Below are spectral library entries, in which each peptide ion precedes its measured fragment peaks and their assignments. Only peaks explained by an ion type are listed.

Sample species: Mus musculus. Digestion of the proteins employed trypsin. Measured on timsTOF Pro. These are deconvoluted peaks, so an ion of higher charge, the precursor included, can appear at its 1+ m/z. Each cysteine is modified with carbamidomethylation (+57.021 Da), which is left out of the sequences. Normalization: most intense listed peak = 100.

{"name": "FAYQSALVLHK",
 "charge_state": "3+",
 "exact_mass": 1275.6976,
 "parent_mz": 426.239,
 "peaks": [[219.115, 8, "b2"], [266.161, 9, "y2-H2O"], [284.171, 37, "y2"], [350.216, 22, "VLH internal"], [382.175, 22, "b3"], [397.255, 31, "y3"], [463.300, 28, "LVLH internal"], [496.323, 80, "y4"], [510.233, 11, "b4"], [597.265, 18, "b5"], [609.407, 100, "y5"], [680.443, 36, "y6"], [749.467, 7, "y7-H2O"], [767.476, 93, "y7"], [877.524, 4, "y8-H2O"], [878.510, 41, "y8-NH3"], [895.527, 36, "y8"]]}
Match probability: 99%

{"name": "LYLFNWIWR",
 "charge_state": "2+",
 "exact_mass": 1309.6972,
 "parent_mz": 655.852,
 "peaks": [[249.158, 17, "a2"], [277.152, 20, "b2"], [361.199, 13, "y2"], [390.237, 5, "b3"], [474.281, 11, "y3"], [634.322, 5, "b5-NH3"], [643.341, 6, "y4-NH3"], [660.355, 14, "y4"], [774.402, 66, "y5"], [921.473, 100, "y6"], [1034.552, 77, "y7"], [1197.613, 17, "y8"]]}
Match probability: 99%

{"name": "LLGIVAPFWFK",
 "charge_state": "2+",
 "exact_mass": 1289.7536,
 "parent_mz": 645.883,
 "peaks": [[199.180, 3, "a2"], [227.175, 6, "b2"], [284.196, 32, "b3"], [334.154, 5, "FW internal"], [341.219, 8, "GIVA internal"], [369.287, 15, "a4"], [397.279, 9, "b4"], [431.206, 8, "PFW internal"], [480.264, 20, "y3"], [502.244, 9, "APFW internal"], [627.328, 6, "y4"], [724.381, 84, "y5"], [795.417, 81, "y6"], [894.485, 100, "y7"], [1007.567, 8, "y8"], [1064.593, 68, "y9"], [1177.673, 6, "y10"]]}
Match probability: 99%